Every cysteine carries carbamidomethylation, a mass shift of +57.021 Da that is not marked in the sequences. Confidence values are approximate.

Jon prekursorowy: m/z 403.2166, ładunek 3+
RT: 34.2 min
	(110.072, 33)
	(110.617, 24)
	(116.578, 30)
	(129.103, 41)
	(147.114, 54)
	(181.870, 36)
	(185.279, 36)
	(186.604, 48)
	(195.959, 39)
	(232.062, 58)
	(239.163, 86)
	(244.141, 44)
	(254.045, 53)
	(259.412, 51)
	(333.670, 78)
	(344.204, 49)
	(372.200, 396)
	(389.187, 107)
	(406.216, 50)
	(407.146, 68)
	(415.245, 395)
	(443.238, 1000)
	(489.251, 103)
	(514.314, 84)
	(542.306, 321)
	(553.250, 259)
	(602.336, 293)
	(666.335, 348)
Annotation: 147.114 is y1 +K, 406.216 is y3 +QM, 553.250 is y4 +M(ox), 666.335 is y5 +L, 333.670 is y5^2, 244.141 is b2 +RS, 372.200 is b3 +Q, 186.604 is b3^2, 443.238 is b4 +A, 542.306 is b5 +V, 129.103 is y1-18, 389.187 is y3-17, 489.251 is y4-64, 602.336 is y5-64, 344.204 is a3, 415.245 is a4, 514.314 is a5, 407.146 is int(M(ox)QM)
Ranking: {"RSQAVLM(ox)QMK": "99%"}
Mods: oxidation on M7
Molecular formula: C49H90N16O15S2
Source protein: Leucine-rich repeat-containing protein 15 (LRRC15, Q8TF66)
Location: 567-576
Organism: Homo sapiens
Neutral mass: 1206.628 Da
Residues the ladder does not order: R1-S2, Q8-M9

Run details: Sampled organism(s): Homo sapiens. Protease for the digest: trypsin. How were the ions fragmented? By HCD.